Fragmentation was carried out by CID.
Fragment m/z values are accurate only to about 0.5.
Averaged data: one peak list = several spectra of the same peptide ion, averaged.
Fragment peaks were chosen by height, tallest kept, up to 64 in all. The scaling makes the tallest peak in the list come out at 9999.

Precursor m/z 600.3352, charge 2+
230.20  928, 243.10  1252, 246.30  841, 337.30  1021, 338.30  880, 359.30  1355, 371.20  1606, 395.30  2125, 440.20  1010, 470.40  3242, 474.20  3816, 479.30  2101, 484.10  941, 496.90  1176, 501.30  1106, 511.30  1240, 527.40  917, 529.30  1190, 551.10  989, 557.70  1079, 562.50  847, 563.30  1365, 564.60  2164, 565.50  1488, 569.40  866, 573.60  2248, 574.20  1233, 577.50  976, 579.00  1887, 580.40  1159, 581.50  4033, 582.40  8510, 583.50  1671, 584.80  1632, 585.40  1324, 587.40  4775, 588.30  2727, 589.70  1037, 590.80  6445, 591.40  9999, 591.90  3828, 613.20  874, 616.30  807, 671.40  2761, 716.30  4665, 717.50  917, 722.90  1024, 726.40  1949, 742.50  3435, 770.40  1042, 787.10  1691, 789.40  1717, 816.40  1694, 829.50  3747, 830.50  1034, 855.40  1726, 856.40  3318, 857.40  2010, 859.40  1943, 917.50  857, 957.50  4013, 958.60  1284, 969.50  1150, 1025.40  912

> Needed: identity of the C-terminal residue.
R (arginine).

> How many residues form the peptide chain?
10 amino acid residues.

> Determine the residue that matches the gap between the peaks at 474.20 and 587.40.
The residue mass of leucine or isoleucine (L/I) is 113.08, which matches the gap of 113.20.

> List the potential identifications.
IEQLEIDIAR
Conf.: near certain

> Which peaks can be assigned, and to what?
ion	m/z
b2	243.10
y3	359.30
b3	371.20
y4	474.20
y8^2	479.30
y5	587.40
parent-H2O^2	591.40
y6	716.30
b6	726.40
y7	829.50
y7+i	830.50
y8	957.50
y8+i	958.60